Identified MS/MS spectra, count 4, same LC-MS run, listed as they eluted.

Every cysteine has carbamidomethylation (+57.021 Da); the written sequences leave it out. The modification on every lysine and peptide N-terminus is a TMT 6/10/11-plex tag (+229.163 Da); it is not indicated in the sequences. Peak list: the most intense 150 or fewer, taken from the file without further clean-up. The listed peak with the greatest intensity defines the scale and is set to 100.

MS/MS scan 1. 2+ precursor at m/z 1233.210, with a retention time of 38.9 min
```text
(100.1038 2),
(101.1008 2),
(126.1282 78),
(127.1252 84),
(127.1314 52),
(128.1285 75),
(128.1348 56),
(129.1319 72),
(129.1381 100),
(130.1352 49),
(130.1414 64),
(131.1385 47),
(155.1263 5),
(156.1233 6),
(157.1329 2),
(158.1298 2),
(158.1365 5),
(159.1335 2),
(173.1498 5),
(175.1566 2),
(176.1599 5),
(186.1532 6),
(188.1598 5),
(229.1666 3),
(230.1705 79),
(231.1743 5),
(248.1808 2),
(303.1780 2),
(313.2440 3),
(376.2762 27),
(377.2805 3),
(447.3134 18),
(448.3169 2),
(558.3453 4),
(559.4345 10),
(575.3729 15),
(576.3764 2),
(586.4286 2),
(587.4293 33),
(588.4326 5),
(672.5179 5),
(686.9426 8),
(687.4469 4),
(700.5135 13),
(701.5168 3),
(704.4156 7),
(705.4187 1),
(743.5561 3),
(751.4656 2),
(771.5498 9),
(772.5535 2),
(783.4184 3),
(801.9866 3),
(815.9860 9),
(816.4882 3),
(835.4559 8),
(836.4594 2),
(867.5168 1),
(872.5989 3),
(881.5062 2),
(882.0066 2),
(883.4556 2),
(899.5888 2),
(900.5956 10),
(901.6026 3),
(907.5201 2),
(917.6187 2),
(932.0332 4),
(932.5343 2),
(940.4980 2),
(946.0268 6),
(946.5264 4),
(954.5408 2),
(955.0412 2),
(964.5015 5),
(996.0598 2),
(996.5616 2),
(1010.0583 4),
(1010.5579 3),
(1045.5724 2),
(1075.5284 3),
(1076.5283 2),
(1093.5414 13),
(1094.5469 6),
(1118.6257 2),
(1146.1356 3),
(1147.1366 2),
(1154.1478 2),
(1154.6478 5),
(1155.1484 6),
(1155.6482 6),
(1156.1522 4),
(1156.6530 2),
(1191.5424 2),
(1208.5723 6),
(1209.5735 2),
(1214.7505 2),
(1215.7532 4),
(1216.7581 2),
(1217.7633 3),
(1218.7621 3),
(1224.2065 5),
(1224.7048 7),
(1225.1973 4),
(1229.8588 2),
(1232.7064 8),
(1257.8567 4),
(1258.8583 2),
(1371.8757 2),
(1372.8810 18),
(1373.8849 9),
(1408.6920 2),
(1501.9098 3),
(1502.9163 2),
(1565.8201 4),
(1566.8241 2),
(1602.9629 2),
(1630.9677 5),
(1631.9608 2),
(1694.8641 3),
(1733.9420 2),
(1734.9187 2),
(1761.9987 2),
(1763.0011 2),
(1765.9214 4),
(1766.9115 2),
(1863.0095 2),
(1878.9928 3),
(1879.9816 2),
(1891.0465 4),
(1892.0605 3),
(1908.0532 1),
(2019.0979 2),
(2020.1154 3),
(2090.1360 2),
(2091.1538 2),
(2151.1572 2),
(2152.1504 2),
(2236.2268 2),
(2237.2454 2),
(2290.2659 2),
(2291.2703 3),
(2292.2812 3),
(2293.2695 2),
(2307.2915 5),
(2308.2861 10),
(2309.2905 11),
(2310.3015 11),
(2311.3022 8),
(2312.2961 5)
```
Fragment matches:
129.1381,reporter
127.1252,reporter
230.1705,tag ion
126.1282,reporter
128.1285,reporter
129.1319,reporter
130.1414,reporter
128.1348,reporter
127.1314,reporter
130.1352,reporter
131.1385,reporter
587.4293,b1
376.2762,y1
1372.8810,b6
447.3134,y2
575.3729,y3
1093.5414,y7
700.5135,b2
559.4345,a1
900.5956,b4
771.5498,b3
1373.8849,b6 13C
815.9860,b8++
835.4559,y5
686.9426,b6++
704.4156,y4
1224.7048,p-H2O++ 13C
946.0268,b10++
1094.5469,y7 13C
1208.5723,y8
1630.9677,b8
231.1743,tag ion 13C
1224.2065,p-H2O++
588.4326,b1 13C
672.5179,a2
964.5015,y6
1891.0465,b10
687.4469,b6++ 13C
1010.0583,b11++
946.5264,b10++ 13C
558.3453,y3-NH3
1257.8567,b5
1565.8201,y9
1765.9214,y11
1225.1973,p-H2O++ 13C2
872.5989,a4
377.2805,y1 13C
901.6026,b4 13C
1010.5579,b11++ 13C
1892.0605,b10 13C
1075.5284,y7-H2O
783.4184,y9++
1501.9098,b7
2020.1154,b11 13C
816.4882,b8++ 13C
1694.8641,y10
1878.9928,y12
743.5561,a3
701.5168,b2 13C
1879.9816,y12 13C
881.5062,b9++
1229.8588,a5
1631.9608,b8 13C
1602.9629,a8
1045.5724,b12++
2019.0979,b11
836.4594,y5 13C
576.3764,y3 13C
1191.5424,y8-NH3
882.0066,b9++ 13C
1761.9987,b9
1209.5735,y8 13C
2091.1538,b12 13C
2090.1360,b12
1566.8241,y9 13C
751.4656,b7++
1766.9115,y11 13C
1258.8583,b5 13C
448.3169,y2 13C
1502.9163,b7 13C
1763.0011,b9 13C
772.5535,b3 13C
883.4556,y11++
1076.5283,y7-H2O 13C
705.4187,y4 13C
Proposed peptides:
1. KLAEKDEEMEQAK [99%]
Calculated mass: 2464.4019 Da

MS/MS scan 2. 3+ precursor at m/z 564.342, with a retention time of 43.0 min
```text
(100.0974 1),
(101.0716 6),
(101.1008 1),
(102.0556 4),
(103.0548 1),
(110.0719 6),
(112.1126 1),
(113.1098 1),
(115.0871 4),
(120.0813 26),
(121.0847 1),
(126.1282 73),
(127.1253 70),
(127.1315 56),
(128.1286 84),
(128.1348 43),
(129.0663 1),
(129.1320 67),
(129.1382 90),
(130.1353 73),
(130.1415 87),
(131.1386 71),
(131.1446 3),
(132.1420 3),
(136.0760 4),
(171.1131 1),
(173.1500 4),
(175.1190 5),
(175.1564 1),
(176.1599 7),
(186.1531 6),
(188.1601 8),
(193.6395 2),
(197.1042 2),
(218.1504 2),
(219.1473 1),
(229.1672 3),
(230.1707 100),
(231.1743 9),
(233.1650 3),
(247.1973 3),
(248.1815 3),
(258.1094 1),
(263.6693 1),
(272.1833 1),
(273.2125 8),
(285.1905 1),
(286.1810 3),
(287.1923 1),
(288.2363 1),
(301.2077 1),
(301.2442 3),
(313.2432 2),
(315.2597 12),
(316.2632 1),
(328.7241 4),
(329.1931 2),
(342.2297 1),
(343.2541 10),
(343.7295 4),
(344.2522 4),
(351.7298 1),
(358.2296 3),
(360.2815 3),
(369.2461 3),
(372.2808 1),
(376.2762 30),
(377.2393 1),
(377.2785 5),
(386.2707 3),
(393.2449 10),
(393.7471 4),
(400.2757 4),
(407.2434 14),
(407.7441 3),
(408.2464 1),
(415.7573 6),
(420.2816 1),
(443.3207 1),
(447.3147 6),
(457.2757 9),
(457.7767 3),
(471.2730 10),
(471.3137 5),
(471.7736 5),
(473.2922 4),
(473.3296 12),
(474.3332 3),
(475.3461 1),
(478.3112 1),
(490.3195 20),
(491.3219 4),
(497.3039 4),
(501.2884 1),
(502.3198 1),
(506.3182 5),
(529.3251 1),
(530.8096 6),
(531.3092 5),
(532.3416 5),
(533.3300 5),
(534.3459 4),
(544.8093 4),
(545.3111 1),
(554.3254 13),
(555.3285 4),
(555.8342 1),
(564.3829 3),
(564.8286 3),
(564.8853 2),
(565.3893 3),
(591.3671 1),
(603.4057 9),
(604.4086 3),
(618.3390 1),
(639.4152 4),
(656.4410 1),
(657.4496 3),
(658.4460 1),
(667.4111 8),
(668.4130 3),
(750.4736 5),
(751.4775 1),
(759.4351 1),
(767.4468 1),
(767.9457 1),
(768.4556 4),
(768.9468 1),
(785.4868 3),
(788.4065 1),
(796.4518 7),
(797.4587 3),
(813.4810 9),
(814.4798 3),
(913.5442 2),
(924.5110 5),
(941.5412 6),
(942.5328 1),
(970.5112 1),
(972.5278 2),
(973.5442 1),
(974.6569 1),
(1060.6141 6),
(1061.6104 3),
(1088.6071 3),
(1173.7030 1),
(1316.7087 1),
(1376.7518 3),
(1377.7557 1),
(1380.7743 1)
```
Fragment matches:
230.1707,tag ion
129.1382,reporter
130.1415,reporter
128.1286,reporter
126.1282,reporter
130.1353,reporter
131.1386,reporter
127.1253,reporter
129.1320,reporter
127.1315,reporter
128.1348,reporter
376.2762,y1
120.0813,immonium F
490.3195,y2
407.2434,b5++
554.3254,b3-NH3
471.2730,b6++
231.1743,tag ion 13C
603.4057,y3
813.4810,b5
667.4111,b4-NH3
796.4518,b5-NH3
101.0716,immonium Q
1060.6141,a7
941.5412,b6
471.7736,b6++ 13C
377.2785,y1 13C
924.5110,b6-NH3
750.4736,y4
497.3039,b2-NH3
473.2922,y2-NH3
491.3219,y2 13C
102.0556,immonium E
555.3285,b3-NH3 13C
544.8093,b7++
132.1420,reporter 13C
407.7441,b5++ 13C
386.2707,b1
131.1446,reporter
668.4130,b4-NH3 13C
785.4868,a5
814.4798,b5 13C
604.4086,y3 13C
286.1810,b3++
1088.6071,b7
797.4587,b5-NH3 13C
1061.6104,a7 13C
913.5442,a6
193.6395,b1++
408.2464,b5++ 13C2
751.4775,y4 13C
121.0847,immonium F 13C
545.3111,b7++ 13C
Proposed peptides:
1. RQGLEQFINK [99%]
Calculated mass: 1689.9932 Da; Species: Mus musculus

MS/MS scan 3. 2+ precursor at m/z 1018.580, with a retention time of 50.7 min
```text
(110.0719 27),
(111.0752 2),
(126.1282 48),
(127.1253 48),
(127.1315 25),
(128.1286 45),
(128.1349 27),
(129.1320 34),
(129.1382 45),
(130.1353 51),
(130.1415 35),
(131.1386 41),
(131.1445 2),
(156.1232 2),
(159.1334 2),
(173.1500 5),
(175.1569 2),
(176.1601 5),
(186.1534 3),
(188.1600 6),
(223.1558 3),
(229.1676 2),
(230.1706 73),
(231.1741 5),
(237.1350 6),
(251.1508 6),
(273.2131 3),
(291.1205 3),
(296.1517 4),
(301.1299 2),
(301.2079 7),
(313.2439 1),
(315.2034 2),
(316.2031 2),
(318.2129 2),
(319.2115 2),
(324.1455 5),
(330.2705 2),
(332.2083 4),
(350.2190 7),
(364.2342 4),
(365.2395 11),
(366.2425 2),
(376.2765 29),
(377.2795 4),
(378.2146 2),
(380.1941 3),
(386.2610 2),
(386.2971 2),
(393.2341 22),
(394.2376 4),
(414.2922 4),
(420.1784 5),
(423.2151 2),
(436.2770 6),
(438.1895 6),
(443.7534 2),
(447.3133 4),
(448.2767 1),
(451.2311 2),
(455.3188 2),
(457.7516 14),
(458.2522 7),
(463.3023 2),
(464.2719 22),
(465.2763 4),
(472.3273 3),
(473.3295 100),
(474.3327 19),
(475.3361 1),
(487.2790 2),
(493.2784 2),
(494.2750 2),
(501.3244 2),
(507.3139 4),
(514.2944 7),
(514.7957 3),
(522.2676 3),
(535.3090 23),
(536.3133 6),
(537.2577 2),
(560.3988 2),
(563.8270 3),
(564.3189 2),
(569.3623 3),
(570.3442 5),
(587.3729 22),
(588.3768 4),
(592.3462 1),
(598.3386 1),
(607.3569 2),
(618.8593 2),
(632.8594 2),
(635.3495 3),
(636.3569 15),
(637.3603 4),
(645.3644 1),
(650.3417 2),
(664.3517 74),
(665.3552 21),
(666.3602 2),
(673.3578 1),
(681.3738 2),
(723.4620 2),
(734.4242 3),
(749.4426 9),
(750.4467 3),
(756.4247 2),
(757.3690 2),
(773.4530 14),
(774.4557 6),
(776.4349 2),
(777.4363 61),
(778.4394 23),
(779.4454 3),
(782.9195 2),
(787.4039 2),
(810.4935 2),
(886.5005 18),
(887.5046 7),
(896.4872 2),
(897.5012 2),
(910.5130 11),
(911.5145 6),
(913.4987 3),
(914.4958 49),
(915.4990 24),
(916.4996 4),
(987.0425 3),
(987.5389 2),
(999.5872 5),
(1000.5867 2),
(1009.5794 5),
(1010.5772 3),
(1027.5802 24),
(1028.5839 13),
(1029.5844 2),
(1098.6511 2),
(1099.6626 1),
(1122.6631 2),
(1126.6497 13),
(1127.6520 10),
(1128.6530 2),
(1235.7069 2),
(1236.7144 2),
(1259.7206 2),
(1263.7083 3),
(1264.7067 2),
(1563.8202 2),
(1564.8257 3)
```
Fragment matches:
473.3295,y2
664.3517,b4
230.1706,tag ion
777.4363,b5
130.1353,reporter
914.4958,b6
127.1253,reporter
126.1282,reporter
129.1382,reporter
128.1286,reporter
131.1386,reporter
130.1415,reporter
129.1320,reporter
376.2765,y1
128.1349,reporter
110.0719,immonium H
127.1315,reporter
1027.5802,b7
915.4990,b6 13C
778.4394,b5 13C
535.3090,b3
464.2719,b2
393.2341,b1
587.3729,y3
665.3552,b4 13C
474.3327,y2 13C
886.5005,a6
636.3569,a4
773.4530,y4
457.7516,b6++
1126.6497,b8
1028.5839,b7 13C
910.5130,y5
365.2395,a1
1127.6520,b8 13C
749.4426,a5
350.2190,internal HLV
458.2522,b6++ 13C
887.5046,a6 13C
514.2944,b7++
436.2770,a2
438.1895,internal HWN
911.5145,y5 13C
774.4557,y4 13C
237.1350,internal VH
251.1508,internal LH
536.3133,b3 13C
231.1741,tag ion 13C
570.3442,y3-NH3
1009.5794,y6
999.5872,a7
324.1455,internal HW
507.3139,a3
916.4996,b6 13C2
637.3603,a4 13C
296.1517,internal HW-CO
588.3768,y3 13C
377.2795,y1 13C
364.2342,internal LHL
465.2763,b2 13C
394.2376,b1 13C
514.7957,b7++ 13C
1263.7083,b9
569.3623,y3-H2O
1010.5772,y6 13C
779.4454,b5 13C2
1564.8257,b11 13C
223.1558,internal LH-CO
750.4467,a5 13C
563.8270,b8++
380.1941,internal ELH
666.3602,b4 13C2
1098.6511,a8
1000.5867,a7 13C
1235.7069,a9
1264.7067,b9 13C
423.2151,internal VHW
1128.6530,b8 13C2
537.2577,internal VHWN
1563.8202,b11
487.2790,internal HLVH
493.2784,internal ELHL
1259.7206,y8
756.4247,y4-NH3
111.0752,immonium H 13C
1122.6631,y7
896.4872,b6-H2O
366.2425,a1 13C
455.3188,y2-H2O
1029.5844,b7 13C2
451.2311,internal AELH
301.1299,internal WN
131.1445,reporter
1236.7144,a9 13C
463.3023,internal LHLV
475.3361,y2 13C2
1099.6626,a8 13C
Proposed peptides:
1. YAAELHLVHWNPK [99%]
Calculated mass: 2035.1409 Da; Species: Mus musculus
Apparently also in the isolation window: ALSSM[Oxidation]GANYSSYLAK/2 at m/z 1019.04, with b2 414.2922, y2 447.3133, b3 501.3244, y3 560.3988, y4 723.4620, y5 810.4935

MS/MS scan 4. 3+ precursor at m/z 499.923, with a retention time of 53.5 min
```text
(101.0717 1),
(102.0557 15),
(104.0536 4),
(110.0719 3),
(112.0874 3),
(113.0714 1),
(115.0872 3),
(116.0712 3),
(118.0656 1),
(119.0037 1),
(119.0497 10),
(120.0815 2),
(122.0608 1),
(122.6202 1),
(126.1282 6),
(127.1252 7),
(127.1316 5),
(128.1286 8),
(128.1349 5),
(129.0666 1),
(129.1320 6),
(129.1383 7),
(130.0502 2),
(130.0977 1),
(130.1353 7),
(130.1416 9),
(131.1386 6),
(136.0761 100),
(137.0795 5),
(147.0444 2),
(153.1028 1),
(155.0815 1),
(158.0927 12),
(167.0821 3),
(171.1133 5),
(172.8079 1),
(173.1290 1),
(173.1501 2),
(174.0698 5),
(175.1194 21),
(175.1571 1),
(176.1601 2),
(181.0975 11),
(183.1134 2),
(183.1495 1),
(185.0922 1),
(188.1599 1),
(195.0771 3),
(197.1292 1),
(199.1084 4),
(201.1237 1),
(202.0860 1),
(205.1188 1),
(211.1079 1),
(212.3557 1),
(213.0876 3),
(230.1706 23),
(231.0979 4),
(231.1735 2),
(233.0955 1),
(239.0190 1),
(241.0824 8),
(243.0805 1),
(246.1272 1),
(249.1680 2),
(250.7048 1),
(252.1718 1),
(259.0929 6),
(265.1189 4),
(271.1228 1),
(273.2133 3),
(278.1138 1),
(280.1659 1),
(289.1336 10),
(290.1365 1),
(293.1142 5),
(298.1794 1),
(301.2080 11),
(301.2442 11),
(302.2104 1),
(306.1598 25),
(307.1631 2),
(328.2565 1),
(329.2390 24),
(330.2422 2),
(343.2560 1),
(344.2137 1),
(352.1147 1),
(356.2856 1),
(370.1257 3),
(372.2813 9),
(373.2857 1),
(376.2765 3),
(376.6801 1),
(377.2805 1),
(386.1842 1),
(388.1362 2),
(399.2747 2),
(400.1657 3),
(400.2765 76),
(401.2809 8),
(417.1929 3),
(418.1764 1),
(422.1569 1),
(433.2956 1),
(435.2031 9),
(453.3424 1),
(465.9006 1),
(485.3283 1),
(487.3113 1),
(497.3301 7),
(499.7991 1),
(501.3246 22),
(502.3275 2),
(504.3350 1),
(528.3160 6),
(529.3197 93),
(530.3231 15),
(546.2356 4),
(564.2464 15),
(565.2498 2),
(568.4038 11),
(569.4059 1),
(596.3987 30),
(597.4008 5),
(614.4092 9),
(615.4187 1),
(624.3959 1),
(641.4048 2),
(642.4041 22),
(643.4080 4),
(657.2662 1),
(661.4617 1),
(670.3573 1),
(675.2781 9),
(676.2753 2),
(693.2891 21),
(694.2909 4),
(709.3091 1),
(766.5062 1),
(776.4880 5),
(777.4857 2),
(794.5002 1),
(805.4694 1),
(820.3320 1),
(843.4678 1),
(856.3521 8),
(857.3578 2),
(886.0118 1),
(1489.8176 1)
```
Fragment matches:
136.0761,immonium Y
529.3197,b3
400.2765,b2
306.1598,y2
329.2390,b1
230.1706,tag ion
642.4041,b4
175.1194,y1
693.2891,y5
530.3231,b3 13C
102.0557,immonium E
564.2464,y4
158.0927,y1-NH3
301.2442,a1
289.1336,y2-NH3
372.2813,a2
130.1416,reporter
614.4092,a4
435.2031,y3
675.2781,y5-H2O
401.2809,b2 13C
241.0824,internal EE-H2O
856.3521,y6
128.1286,reporter
127.1252,reporter
129.1383,reporter
130.1353,reporter
129.1320,reporter
126.1282,reporter
259.0929,internal EE
131.1386,reporter
137.0795,immonium Y 13C
128.1349,reporter
127.1316,reporter
293.1142,internal YE
265.1189,internal YE-CO
104.0536,immonium M
546.2356,y4-H2O
231.0979,internal EE-CO
643.4080,b4 13C
694.2909,y5 13C
370.1257,internal EEE-H2O
417.1929,y3-H2O
112.0874,immonium R-NH3
307.1631,y2 13C
676.2753,y5-H2O 13C
857.3578,y6 13C
388.1362,internal EEE
565.2498,y4 13C
330.2422,b1 13C
231.1735,tag ion 13C
418.1764,y3-NH3
805.4694,b5
624.3959,b4-H2O
422.1569,internal YEE
290.1365,y2-NH3 13C
373.2857,a2 13C
Proposed peptides:
1. VAELYEEEMR [99%]
Calculated mass: 1496.7384 Da; Species: Mus musculus

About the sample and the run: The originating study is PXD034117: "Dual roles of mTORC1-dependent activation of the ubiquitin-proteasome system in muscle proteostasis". Organism(s): Mus musculus. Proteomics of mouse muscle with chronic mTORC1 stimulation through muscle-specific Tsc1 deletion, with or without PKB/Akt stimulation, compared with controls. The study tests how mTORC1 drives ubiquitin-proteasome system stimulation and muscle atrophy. Sample details: material: skeletal muscle. The enzyme used for digestion was trypsin. Measured on Q Exactive HF.